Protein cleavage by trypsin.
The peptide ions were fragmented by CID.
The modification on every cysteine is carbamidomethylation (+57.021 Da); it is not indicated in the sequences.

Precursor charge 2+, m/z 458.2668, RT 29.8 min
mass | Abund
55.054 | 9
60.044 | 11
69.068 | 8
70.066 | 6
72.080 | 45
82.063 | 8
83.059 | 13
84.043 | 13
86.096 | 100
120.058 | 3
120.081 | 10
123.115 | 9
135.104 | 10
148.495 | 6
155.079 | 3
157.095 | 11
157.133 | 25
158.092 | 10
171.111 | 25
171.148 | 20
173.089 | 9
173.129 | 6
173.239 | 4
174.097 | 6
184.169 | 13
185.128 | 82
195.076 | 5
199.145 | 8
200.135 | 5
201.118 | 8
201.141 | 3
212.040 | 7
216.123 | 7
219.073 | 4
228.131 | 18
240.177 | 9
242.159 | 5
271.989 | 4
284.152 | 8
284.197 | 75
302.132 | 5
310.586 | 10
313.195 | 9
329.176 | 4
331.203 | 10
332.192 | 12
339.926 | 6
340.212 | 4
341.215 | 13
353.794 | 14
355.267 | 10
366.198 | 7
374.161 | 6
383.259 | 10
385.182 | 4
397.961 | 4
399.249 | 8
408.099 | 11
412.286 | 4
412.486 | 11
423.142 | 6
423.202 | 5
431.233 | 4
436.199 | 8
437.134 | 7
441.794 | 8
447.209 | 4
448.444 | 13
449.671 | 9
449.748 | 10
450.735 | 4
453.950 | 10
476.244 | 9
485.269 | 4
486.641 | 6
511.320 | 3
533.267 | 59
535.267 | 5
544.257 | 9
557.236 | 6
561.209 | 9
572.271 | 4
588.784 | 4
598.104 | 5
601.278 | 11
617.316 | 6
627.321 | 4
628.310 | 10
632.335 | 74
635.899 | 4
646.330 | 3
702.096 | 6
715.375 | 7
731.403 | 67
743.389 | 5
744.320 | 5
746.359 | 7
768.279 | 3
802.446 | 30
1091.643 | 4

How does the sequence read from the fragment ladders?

Converting the precursor at m/z 458.2668 (2+) to neutral mass gives 914.519 Da.

y series | from C-terminus | start H2O + H+ (19.018):
y? 476.244: +457.226 = a stretch of undetermined residues
y? 533.267: +57.023 = G
y? 632.335: +99.068 = V
y? 731.403: +99.068 = V
y? 802.446: +71.043 = A
What remains between the final y ion and the whole peptide (MH+)? 113.08 = L/I

b series, read from the N-terminus, starting from a proton (1.007):
b2 185.128: +184.121 = a gap consistent with A + L/I
b3 284.197: +99.069 = V
b4 383.259: +99.062 = V
b? 511.320: +128.061 = a gap consistent with Q, or A + G
Remainder from the last b ion to MH+ minus water: 386.20 = a stretch of undetermined residues

Given the precursor mass, the b ion at 511.320 and the y ion at 476.244 break bonds that are 71.03 apart: A

So far the sequence reads LAVVGA(386.20 Da), with masses in place of the unread parts. Each L may be isoleucine.

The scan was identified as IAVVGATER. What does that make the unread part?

Gap 386.20 -> TER (386.191)
Its calculated mass is 914.519 Da, and the precursor gives 914.519.

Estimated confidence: 99%
Assignments: 72.080 is imm. V, 84.043 is imm. E-H2O, 86.096 is imm. L/I, 157.133 is a2, 158.092 is y1-NH3, 171.111 is int(AV), 171.148 is int(VV-CO), 185.128 is b2, 199.145 is int(VV), 284.197 is b3, 302.132 is int(ATE), 355.267 is a4, 383.259 is b4, 449.748 is parent-NH3++, 476.244 is y4, 511.320 is b6, 533.267 is y5, 632.335 is y6, 731.403 is y7, 802.446 is y8